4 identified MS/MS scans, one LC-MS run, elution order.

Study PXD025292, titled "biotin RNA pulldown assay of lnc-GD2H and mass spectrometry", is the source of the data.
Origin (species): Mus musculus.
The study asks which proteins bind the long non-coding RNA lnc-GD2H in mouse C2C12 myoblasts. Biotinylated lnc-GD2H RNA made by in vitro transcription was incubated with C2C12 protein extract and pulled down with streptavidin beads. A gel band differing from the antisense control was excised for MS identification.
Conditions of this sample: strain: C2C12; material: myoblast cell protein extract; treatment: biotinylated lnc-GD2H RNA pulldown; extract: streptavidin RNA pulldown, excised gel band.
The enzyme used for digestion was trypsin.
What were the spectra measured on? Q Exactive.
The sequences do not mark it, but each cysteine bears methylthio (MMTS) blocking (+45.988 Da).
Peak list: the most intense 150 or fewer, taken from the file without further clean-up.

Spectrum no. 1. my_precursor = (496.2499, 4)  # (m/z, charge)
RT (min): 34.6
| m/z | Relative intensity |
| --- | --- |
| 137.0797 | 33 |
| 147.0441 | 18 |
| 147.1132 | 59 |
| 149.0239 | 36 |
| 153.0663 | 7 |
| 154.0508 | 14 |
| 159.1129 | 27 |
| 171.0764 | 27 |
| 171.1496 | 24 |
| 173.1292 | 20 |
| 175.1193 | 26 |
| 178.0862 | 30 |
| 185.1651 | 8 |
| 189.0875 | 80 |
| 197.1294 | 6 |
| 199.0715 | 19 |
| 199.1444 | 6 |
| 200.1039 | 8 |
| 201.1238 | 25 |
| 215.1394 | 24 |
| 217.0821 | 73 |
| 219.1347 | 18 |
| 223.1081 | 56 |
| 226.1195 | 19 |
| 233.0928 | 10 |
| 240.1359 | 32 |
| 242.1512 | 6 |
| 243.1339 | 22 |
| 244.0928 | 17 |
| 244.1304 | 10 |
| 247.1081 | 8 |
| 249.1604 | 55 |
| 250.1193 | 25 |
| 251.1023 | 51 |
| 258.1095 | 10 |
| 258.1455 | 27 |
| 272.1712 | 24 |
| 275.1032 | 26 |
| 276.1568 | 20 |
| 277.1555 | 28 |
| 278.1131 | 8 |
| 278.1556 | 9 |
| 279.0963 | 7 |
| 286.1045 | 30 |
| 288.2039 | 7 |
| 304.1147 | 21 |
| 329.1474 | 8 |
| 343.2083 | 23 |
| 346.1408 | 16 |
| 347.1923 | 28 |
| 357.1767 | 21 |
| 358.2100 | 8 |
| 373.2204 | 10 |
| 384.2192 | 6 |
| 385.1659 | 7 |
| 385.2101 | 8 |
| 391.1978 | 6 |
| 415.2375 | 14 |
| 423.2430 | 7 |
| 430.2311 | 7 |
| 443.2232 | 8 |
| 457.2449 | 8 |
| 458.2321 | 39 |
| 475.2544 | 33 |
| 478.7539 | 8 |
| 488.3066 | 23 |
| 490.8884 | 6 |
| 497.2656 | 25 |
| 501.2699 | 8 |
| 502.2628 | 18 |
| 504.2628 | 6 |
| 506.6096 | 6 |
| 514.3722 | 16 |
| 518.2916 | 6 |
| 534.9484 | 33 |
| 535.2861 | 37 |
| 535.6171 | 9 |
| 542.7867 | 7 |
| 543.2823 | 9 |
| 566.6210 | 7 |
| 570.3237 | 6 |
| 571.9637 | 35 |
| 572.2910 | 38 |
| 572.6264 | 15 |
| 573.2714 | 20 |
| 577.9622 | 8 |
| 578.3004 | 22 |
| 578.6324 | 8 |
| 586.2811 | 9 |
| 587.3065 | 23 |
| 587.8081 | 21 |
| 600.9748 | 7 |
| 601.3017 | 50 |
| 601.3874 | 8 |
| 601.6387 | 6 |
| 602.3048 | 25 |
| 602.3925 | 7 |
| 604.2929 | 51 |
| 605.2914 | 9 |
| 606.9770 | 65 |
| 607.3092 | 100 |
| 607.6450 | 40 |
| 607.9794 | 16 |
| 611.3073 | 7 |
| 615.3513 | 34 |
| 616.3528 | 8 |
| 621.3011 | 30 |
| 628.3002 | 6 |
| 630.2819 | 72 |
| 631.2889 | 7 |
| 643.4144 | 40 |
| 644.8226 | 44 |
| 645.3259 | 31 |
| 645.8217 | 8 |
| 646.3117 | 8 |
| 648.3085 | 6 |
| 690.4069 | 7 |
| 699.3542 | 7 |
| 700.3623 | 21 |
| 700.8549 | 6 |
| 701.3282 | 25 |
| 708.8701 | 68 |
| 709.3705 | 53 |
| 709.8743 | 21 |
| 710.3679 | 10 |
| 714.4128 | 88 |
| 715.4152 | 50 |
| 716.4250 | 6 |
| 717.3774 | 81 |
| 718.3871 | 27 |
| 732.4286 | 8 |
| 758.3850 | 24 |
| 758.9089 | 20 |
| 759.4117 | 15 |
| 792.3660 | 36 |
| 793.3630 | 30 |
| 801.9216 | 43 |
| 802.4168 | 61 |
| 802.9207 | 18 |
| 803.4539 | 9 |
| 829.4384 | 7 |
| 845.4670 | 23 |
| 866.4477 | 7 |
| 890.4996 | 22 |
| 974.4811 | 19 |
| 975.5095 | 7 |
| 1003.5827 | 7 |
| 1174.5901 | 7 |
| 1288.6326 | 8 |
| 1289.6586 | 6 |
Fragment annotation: 147.1132 is y1; 276.1568 is y2; 347.1923 is y3; 475.2544 is y4; 604.2929 is y5; 717.3774 is y6; 845.4670 is y7; 423.2430 is y7(2+); 587.3065 is y10(2+); 1288.6326 is y11; 644.8226 is y11(2+); 708.8701 is y12(2+); 801.9216 is y14(2+); 534.9484 is y14(3+); 866.4477 is y15(2+); 577.9622 is y15(3+); 606.9770 is y16(3+); 251.1023 is b2; 258.1455 is y2-H2O; 457.2449 is y4-H2O; 586.2811 is y5-H2O; 478.7539 is y8-H2O(2+); 542.7867 is y9-H2O(2+); 543.2823 is y9-NH3(2+); 578.3004 is y10-H2O(2+); 233.0928 is b2-H2O; 223.1081 is a2; 286.1045 is internal SES-H2O; 304.1147 is internal SES; 329.1474 is internal AQE; 430.2311 is internal SVKD; 443.2232 is internal KDAQ; 535.2861 is y14(3+) isotope; 535.6171 is y14(3+) 2nd isotope; 587.8081 is y10(2+) isotope; 605.2914 is y5 isotope; 607.3092 is y16(3+) isotope; 607.6450 is y16(3+) 2nd isotope; 607.9794 is y16(3+) 3rd isotope; 645.3259 is y11(2+) isotope; 645.8217 is y11(2+) 2nd isotope; 709.3705 is y12(2+) isotope; 709.8743 is y12(2+) 2nd isotope; 718.3871 is y6 isotope; 802.4168 is y14(2+) isotope; 802.9207 is y14(2+) 2nd isotope
Proposed peptide: YSESVKDAQEKLEQAEK
Posterior probability: 0.99

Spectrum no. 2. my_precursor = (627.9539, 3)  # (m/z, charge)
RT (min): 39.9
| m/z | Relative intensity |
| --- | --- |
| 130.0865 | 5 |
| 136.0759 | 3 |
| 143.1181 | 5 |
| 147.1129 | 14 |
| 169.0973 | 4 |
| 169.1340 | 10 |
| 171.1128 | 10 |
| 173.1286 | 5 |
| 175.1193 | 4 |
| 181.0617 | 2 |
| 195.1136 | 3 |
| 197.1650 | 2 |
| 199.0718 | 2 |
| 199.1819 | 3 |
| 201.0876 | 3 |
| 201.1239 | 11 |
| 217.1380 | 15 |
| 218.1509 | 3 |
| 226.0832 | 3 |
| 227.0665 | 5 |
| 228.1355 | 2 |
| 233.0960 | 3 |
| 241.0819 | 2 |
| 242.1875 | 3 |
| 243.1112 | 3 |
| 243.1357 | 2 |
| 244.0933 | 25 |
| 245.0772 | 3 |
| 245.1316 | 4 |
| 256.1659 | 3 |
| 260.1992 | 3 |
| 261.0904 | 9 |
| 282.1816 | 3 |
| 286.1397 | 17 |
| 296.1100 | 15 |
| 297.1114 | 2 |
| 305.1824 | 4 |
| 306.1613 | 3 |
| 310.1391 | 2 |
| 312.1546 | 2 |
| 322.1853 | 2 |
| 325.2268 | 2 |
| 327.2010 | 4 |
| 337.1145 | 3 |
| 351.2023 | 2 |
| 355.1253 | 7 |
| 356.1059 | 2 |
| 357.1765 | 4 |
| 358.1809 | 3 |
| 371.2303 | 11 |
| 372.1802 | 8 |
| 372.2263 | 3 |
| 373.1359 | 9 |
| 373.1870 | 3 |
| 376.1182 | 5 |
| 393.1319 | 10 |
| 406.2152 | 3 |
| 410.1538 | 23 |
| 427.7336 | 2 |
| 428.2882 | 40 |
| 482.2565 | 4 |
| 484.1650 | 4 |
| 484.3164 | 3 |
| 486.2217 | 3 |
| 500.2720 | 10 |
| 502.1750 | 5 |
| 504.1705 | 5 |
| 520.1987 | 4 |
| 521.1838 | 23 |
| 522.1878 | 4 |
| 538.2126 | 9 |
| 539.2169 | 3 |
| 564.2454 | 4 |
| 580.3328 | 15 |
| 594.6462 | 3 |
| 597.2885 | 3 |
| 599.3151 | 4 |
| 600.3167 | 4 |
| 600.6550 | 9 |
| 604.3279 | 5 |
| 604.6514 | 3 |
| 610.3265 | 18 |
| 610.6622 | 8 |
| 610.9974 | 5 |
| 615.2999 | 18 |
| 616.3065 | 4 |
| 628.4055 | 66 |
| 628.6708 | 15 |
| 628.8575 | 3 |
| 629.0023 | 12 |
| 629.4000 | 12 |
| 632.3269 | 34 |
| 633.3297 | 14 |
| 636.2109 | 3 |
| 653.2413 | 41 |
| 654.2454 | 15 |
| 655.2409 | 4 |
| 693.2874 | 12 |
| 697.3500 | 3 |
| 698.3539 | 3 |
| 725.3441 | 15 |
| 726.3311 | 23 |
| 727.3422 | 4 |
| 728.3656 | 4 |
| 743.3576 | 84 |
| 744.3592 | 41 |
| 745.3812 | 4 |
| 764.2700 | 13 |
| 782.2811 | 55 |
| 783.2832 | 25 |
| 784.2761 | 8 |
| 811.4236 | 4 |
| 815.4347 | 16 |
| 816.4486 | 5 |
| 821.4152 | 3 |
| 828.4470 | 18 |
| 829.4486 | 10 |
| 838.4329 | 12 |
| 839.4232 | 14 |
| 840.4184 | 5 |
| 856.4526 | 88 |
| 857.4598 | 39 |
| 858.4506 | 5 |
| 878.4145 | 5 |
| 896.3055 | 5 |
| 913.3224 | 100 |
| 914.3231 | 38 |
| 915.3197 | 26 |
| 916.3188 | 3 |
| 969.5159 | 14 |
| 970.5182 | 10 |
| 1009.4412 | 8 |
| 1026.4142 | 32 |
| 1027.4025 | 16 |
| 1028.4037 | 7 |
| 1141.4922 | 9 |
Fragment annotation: 147.1129 is y1; 296.1100 is y2; 410.1538 is y3; 538.2126 is y4; 653.2413 is y5; 782.2811 is y6; 913.3224 is y7; 1026.4142 is y8; 242.1875 is b2; 371.2303 is b3; 500.2720 is b4; 615.2999 is b5; 743.3576 is b6; 372.1802 is b6(2+); 130.0865 is y1-NH3; 520.1987 is y4-H2O; 521.1838 is y4-NH3; 636.2109 is y5-NH3; 764.2700 is y6-H2O; 482.2565 is b4-H2O; 597.2885 is b5-H2O; 725.3441 is b6-H2O; 726.3311 is b6-NH3; 838.4329 is b7-H2O; 839.4232 is b7-NH3; 217.1380 is internal IM-CO; 227.0665 is internal ED-H2O; 233.0960 is internal ME-CO; 243.1112 is internal QN; 243.1357 is internal LE; 244.0933 is internal DQ; 245.0772 is internal ED; 245.1316 is internal IM; 261.0904 is internal ME; 355.1253 is internal EDQ-H2O; 357.1765 is internal DQI; 373.1359 is internal EDQ; 376.1182 is internal MED; 486.2217 is internal EDQI; 502.1750 is internal EEDQ; 297.1114 is y2 isotope; 522.1878 is y4-NH3 isotope; 539.2169 is y4 isotope; 616.3065 is b5 isotope; 654.2454 is y5 isotope; 744.3592 is b6 isotope; 783.2832 is y6 isotope; 914.3231 is y7 isotope; 915.3197 is y7 2nd isotope; 916.3188 is y7 3rd isotope
Proposed peptide: KLEEDQIIMEDQNCK
Posterior probability: 0.99
Further peaks fit a co-eluting peptide: LGDLYEEEMR/2 at m/z 627.79, with 171.1128 is b2; 175.1193 is y1; 286.1397 is b3; 306.1613 is y2; 564.2454 is y4; 693.2874 is y5; 1141.4922 is y9

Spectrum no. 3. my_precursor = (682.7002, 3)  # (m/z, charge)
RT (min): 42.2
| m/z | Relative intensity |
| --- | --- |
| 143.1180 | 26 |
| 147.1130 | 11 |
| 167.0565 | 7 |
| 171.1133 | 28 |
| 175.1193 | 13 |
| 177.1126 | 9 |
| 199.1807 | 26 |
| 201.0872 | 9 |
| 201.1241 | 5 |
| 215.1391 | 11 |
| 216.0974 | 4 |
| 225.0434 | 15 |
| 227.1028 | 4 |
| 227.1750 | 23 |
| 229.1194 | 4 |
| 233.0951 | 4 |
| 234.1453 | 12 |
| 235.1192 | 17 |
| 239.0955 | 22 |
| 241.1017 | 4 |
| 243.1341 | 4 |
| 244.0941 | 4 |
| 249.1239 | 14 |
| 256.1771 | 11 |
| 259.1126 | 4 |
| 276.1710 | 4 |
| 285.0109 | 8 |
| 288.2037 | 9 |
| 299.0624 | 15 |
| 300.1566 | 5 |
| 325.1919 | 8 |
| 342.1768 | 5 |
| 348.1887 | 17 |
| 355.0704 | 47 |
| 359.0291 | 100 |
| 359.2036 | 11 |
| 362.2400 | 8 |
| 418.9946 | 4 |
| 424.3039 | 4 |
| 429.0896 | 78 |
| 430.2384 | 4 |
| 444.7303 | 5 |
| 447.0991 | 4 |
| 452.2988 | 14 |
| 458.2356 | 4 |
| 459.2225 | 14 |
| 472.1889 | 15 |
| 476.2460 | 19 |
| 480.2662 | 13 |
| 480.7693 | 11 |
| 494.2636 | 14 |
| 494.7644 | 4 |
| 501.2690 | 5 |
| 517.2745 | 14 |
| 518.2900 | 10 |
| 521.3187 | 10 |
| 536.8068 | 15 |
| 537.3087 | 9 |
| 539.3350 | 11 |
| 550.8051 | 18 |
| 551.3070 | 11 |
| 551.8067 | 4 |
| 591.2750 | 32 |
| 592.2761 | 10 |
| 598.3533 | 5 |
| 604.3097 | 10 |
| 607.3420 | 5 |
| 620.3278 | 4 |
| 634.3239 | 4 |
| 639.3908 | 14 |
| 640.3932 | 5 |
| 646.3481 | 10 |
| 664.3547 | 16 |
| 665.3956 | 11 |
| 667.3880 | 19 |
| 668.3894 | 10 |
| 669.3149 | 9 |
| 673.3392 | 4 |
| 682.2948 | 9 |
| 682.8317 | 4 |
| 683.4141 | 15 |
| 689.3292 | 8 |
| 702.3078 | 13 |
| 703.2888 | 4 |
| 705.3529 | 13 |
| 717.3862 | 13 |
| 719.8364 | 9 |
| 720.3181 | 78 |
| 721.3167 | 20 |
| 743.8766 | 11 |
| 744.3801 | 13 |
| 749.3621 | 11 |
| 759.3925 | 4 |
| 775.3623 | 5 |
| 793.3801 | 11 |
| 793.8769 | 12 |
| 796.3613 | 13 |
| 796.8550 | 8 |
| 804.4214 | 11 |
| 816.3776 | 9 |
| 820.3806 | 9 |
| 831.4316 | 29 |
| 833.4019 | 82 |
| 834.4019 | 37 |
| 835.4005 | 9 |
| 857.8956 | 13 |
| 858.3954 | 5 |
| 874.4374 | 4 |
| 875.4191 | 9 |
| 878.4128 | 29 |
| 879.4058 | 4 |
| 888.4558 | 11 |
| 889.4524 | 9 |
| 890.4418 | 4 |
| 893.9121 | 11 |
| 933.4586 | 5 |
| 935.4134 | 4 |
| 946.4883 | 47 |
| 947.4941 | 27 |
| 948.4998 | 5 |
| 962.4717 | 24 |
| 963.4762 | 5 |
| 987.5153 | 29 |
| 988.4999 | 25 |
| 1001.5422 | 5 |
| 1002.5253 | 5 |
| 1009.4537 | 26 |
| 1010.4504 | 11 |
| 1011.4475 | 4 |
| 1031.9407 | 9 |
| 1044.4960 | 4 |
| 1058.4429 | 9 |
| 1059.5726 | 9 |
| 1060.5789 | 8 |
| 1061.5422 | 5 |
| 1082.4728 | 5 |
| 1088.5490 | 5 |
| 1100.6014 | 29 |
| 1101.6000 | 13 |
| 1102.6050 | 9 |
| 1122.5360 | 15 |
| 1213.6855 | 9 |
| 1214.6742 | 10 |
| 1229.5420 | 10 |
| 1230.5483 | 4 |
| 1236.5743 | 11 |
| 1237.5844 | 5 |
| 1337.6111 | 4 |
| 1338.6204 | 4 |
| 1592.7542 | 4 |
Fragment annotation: 147.1130 is y1; 234.1453 is y2; 348.1887 is y3; 476.2460 is y4; 591.2750 is y5; 720.3181 is y6; 833.4019 is y7; 946.4883 is y8; 1059.5726 is y9; 888.4558 is b7; 444.7303 is b7(2+); 987.5153 is b8; 494.2636 is b8(2+); 1100.6014 is b9; 550.8051 is b9(2+); 1213.6855 is b10; 607.3420 is b10(2+); 458.2356 is y4-H2O; 459.2225 is y4-NH3; 702.3078 is y6-H2O; 703.2888 is y6-NH3; 816.3776 is y7-NH3; 494.7644 is b8(2+) isotope; 551.3070 is b9(2+) isotope; 551.8067 is b9(2+) 2nd isotope; 592.2761 is y5 isotope; 721.3167 is y6 isotope; 834.4019 is y7 isotope; 835.4005 is y7 2nd isotope; 889.4524 is b7 isotope; 947.4941 is y8 isotope; 948.4998 is y8 2nd isotope; 1060.5789 is y9 isotope; 1101.6000 is b9 isotope; 1102.6050 is b9 2nd isotope
Proposed peptide: IKKMEEEVLLLEDQNSK
Posterior probability: 0.99

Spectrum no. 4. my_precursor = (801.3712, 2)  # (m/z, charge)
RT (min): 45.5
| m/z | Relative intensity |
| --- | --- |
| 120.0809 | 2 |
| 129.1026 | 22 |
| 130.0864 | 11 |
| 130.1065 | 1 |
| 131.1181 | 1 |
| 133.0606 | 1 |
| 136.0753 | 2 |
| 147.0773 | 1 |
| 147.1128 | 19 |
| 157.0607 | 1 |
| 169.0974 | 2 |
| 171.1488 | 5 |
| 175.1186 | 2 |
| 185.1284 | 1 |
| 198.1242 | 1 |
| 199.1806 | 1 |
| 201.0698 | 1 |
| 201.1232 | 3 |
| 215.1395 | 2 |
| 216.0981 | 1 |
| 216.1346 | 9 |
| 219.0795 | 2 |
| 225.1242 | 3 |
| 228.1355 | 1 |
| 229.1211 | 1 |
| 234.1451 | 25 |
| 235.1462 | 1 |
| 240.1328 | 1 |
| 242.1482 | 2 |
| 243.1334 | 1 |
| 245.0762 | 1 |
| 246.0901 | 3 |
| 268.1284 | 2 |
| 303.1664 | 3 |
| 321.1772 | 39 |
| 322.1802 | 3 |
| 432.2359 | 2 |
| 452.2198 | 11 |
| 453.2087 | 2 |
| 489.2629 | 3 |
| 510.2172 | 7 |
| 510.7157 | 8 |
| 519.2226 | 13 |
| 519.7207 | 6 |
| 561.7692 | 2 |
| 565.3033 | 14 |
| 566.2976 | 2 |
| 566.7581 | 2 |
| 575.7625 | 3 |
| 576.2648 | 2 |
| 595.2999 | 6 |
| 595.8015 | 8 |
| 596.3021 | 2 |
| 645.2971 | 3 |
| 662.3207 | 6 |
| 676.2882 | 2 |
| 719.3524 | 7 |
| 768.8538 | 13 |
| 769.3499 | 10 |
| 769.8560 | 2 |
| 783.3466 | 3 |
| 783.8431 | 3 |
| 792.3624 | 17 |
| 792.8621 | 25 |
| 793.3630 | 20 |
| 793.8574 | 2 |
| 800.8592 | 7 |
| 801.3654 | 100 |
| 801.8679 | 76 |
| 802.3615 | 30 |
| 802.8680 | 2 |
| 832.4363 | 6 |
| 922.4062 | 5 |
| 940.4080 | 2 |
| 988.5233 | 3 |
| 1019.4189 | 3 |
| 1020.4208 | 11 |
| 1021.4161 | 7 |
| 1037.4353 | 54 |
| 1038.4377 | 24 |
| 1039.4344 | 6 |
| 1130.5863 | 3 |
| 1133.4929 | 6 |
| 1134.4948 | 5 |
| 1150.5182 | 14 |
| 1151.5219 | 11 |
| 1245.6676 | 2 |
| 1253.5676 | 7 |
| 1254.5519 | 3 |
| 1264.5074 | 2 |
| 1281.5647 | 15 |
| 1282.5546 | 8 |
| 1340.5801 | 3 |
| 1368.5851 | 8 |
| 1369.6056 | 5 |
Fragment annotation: 147.1128 is y1; 234.1451 is y2; 321.1772 is y3; 452.2198 is y4; 565.3033 is y5; 940.4080 is y8; 432.2359 is b3; 662.3207 is b5; 922.4062 is b7; 1037.4353 is b8; 519.2226 is b8(2+); 1150.5182 is b9; 575.7625 is b9(2+); 1281.5647 is b10; 1368.5851 is b11; 129.1026 is y1-H2O; 130.0864 is y1-NH3; 216.1346 is y2-H2O; 303.1664 is y3-H2O; 645.2971 is b5-NH3; 1019.4189 is b8-H2O; 1020.4208 is b8-NH3; 510.2172 is b8-H2O(2+); 510.7157 is b8-NH3(2+); 1133.4929 is b9-NH3; 566.7581 is b9-H2O(2+); 676.2882 is b11-NH3(2+); 1253.5676 is a10; 792.3624 is prec-H2O(2+); 792.8621 is prec-NH3(2+); 801.3654 is prec(2+); 201.0698 is internal MS-H2O; 219.0795 is internal MS; 245.0762 is internal ED; 120.0809 is F immonium; 130.1065 is y1-H2O isotope; 235.1462 is y2 isotope; 322.1802 is y3 isotope; 519.7207 is b8(2+) isotope; 576.2648 is b9(2+) isotope; 793.3630 is prec-NH3(2+) isotope; 793.8574 is prec-NH3(2+) 2nd isotope; 801.8679 is prec(2+) isotope; 1021.4161 is b8-NH3 isotope; 1038.4377 is b8 isotope; 1039.4344 is b8 2nd isotope; 1134.4948 is b9-NH3 isotope; 1151.5219 is b9 isotope
Proposed peptide: QFRTEMEDLMSSK
Posterior probability: 0.99